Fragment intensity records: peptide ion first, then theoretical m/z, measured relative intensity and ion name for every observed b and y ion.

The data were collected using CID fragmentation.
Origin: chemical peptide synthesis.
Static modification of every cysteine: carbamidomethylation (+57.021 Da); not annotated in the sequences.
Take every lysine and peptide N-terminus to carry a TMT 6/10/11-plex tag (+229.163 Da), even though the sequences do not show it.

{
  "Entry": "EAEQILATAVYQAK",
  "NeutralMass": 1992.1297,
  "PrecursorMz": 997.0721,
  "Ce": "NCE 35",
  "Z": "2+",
  "mz": [359.213, 376.276, 430.250, 447.313, 505.298, 559.292, 575.371, 653.900, 687.351, 717.930, 738.435, 800.435, 817.969, 837.503, 908.540, 913.519, 984.556, 1009.588, 1080.625, 1085.604, 1156.641, 1193.709, 1255.710, 1306.793, 1418.773, 1434.852, 1546.831, 1563.894, 1617.869, 1634.932],
  "intensity": [18, 82, 15, 26, 29, 35, 32, 6, 74, 12, 82, 100, 26, 44, 82, 100, 41, 59, 79, 38, 26, 88, 41, 24, 26, 32, 18, 15, 82, 24],
  "annotation": ["b1", "y1", "b2", "y2", "y7^2", "b3", "y3", "y10^2", "b4", "y11^2", "y4", "b5", "y13^2", "y5", "y6", "b6", "b7", "y7", "y8", "b8", "b9", "y9", "b10", "y10", "b11", "y11", "b12", "y12", "b13", "y13"]
}

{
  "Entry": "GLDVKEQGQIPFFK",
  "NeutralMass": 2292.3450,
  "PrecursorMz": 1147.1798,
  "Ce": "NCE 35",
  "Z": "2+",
  "mz": [376.276, 515.303, 523.344, 707.409, 763.951, 767.465, 840.498, 880.549, 886.011, 890.032, 947.546, 959.546, 971.629, 1065.629, 1100.672, 1193.688, 1228.730, 1285.752, 1322.731, 1413.810, 1526.894, 1679.989, 1771.015, 1779.057, 1918.084],
  "intensity": [12, 16, 16, 12, 16, 100, 4, 12, 4, 48, 8, 8, 12, 12, 20, 12, 8, 4, 8, 44, 80, 8, 8, 12, 12],
  "annotation": ["y1", "b3", "y2", "b9^2", "b10^2", "y4", "y10^2", "y5", "b12^2", "y11^2", "y12^2", "b13^2", "b5", "y7", "b6", "y8", "b7", "b8", "y9", "b9", "b10", "y10", "b12", "y11", "b13"]
}

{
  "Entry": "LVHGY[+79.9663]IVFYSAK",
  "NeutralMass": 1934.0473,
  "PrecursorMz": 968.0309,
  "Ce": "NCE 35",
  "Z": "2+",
  "mz": [343.254, 376.276, 442.323, 447.313, 472.276, 496.762, 528.818, 534.345, 546.296, 579.382, 636.403, 650.333, 678.844, 697.408, 701.362, 744.878, 747.373, 780.397, 796.907, 844.477, 879.433, 943.545, 992.517, 1056.629, 1091.585, 1238.654, 1299.659, 1356.680, 1401.717, 1488.749, 1493.739, 1559.786, 1592.807],
  "intensity": [44, 100, 48, 26, 3, 3, 1, 15, 4, 29, 41, 3, 4, 37, 4, 5, 9, 11, 21, 70, 47, 72, 20, 30, 28, 31, 15, 43, 21, 4, 51, 35, 16],
  "annotation": ["b1", "y1", "b2", "y2", "y6^2", "b6^2", "y7^2", "y3", "b7^2", "b3", "b4", "y8^2", "y9^2", "y4", "b9^2", "b10^2", "y10^2", "b11^2", "y11^2", "y5", "b5", "y6", "b6", "y7", "b7", "b8", "y8", "y9", "b9", "b10", "y10", "b11", "y11"]
}

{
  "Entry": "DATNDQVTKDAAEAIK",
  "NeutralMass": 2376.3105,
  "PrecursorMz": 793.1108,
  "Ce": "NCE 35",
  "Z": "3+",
  "mz": [345.197, 376.276, 416.234, 473.774, 489.360, 517.282, 560.397, 631.325, 652.403, 689.440, 702.927, 716.396, 746.352, 752.461, 760.477, 773.909, 809.428, 816.490, 831.514, 844.946, 874.004, 874.410, 909.468, 931.025, 944.986, 946.541, 973.479, 981.549, 1001.528, 1017.068, 1074.526, 1303.799, 1404.846, 1431.784, 1503.915],
  "intensity": [29, 51, 16, 5, 8, 18, 7, 35, 23, 9, 45, 5, 100, 30, 22, 14, 6, 81, 5, 5, 12, 59, 2, 26, 7, 7, 32, 27, 79, 58, 49, 6, 7, 5, 1],
  "annotation": ["b1", "y1", "b2", "y7^2", "y2", "b3", "y3", "b4", "y8^2", "y4", "y9^2", "b9^2", "b5", "y10^2", "y5", "b10^2", "b11^2", "y11^2", "y6", "b12^2", "y12^2", "b6", "b13^2", "y13^2", "b14^2", "y7", "b7", "y14^2", "b15^2", "y15^2", "b8", "y8", "y9", "b9", "y10"]
}

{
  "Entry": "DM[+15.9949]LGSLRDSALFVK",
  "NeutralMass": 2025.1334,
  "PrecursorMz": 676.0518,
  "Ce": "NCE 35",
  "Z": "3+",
  "mz": [376.276, 475.344, 567.295, 622.413, 841.479, 893.566],
  "intensity": [50, 50, 50, 100, 50, 50],
  "annotation": ["y1", "y2", "b8^2", "y3", "y13^2", "y6"]
}

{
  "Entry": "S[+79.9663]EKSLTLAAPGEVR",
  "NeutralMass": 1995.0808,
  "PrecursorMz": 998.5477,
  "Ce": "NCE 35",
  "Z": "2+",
  "mz": [397.169, 403.230, 406.735, 457.259, 460.251, 513.801, 526.211, 557.304, 628.341, 649.362, 699.378, 720.399, 735.946, 768.926, 797.436, 800.467, 812.462, 861.958, 883.469, 911.492, 913.510, 970.501, 1026.594, 1083.585, 1113.626, 1184.633, 1297.717, 1368.754, 1439.791, 1470.884, 1536.844, 1593.865, 1599.927, 1722.908, 1821.976],
  "intensity": [10, 2, 1, 11, 2, 6, 7, 61, 39, 7, 40, 18, 39, 39, 12, 60, 45, 24, 50, 31, 90, 100, 20, 9, 33, 9, 11, 26, 29, 15, 2, 1, 11, 27, 15],
  "annotation": ["b1", "y3", "y8^2", "y9^2", "y4", "y10^2", "b2", "y5", "y6", "b7^2", "y7", "b9^2", "y12^2", "b10^2", "b11^2", "y13^2", "y8", "b12^2", "b3", "b13^2", "y9", "b4", "y10", "b5", "y11", "b6", "b7", "b8", "b9", "y12", "b10", "b11", "y13", "b12", "b13"]
}

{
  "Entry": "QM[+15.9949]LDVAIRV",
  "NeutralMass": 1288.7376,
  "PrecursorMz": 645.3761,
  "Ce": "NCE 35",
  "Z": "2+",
  "mz": [458.309, 557.377, 586.837, 733.375],
  "intensity": [9, 100, 27, 64],
  "annotation": ["y4", "y5", "b8^2", "b4"]
}

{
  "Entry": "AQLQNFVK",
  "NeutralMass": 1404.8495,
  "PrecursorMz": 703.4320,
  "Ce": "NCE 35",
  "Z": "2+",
  "mz": [301.207, 376.276, 429.266, 475.344, 542.350, 622.413, 670.409, 736.456, 784.451, 864.514, 931.520, 977.598, 1030.588, 1105.657],
  "intensity": [33, 100, 60, 50, 50, 26, 44, 52, 32, 45, 49, 47, 68, 36],
  "annotation": ["b1", "y1", "b2", "y2", "b3", "y3", "b4", "y4", "b5", "y5", "b6", "y6", "b7", "y7"]
}

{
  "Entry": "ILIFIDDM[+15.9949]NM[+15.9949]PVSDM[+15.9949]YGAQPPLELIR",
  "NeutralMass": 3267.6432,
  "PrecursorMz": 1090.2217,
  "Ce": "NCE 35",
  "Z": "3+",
  "mz": [343.254, 401.287, 456.338, 530.330, 547.322, 569.422, 628.854, 643.414, 702.371, 716.491, 740.466, 759.885, 803.401, 829.575, 837.519, 852.935, 901.461, 944.602, 965.578, 974.979, 1032.000, 1036.615, 1059.629, 1093.636, 1105.518, 1163.032, 1206.664, 1220.545, 1256.700, 1277.087, 1320.707, 1350.621, 1403.735, 1407.163, 1463.705, 1467.742, 1518.762, 1564.795, 1605.794, 1663.864, 1704.863, 1750.896, 1801.915, 1865.923, 1948.951],
  "intensity": [3, 2, 3, 4, 1, 12, 1, 1, 4, 5, 2, 3, 7, 15, 100, 4, 18, 7, 24, 6, 7, 27, 18, 6, 3, 5, 5, 6, 6, 2, 6, 2, 4, 4, 4, 27, 3, 2, 7, 23, 1, 3, 3, 3, 1],
  "annotation": ["b1", "y3", "b2", "y4", "y10^2", "b3", "y11^2", "y5", "y12^2", "b4", "y6", "y13^2", "y14^2", "b5", "y7", "y15^2", "y16^2", "b6", "y8", "y17^2", "y18^2", "y9", "b7", "y10", "y19^2", "y20^2", "b8", "y21^2", "y11", "y22^2", "b9", "y23^2", "y12", "y24^2", "y25^2", "b10", "y13", "b11", "y14", "b12", "y15", "b13", "y16", "b14", "y17"]
}